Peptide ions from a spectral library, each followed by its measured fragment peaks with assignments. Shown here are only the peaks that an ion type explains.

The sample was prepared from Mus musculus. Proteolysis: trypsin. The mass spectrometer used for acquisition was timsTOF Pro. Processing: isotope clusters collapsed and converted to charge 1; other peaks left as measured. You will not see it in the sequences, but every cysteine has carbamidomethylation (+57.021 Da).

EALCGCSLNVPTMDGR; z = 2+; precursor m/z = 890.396
(314.172, 2) [b3]
(347.167, 3) [y3]
(456.183, 4) [b4-H2O]
(474.197, 3) [b4]
(513.207, 2) [b5-H2O]
(579.254, 5) [y5]
(676.307, 100) [y6]
(760.270, 3) [b7-H2O]
(775.373, 12) [y7]
(778.284, 4) [b7]
(873.351, 3) [b8-H2O]
(1002.510, 3) [y9]
(1005.406, 4) [b9]
(1086.470, 9) [b10-H2O]
(1089.542, 6) [y10]
(1104.477, 13) [b10]
(1306.588, 10) [y12]
(1466.613, 11) [y13]
Match confidence: 0.99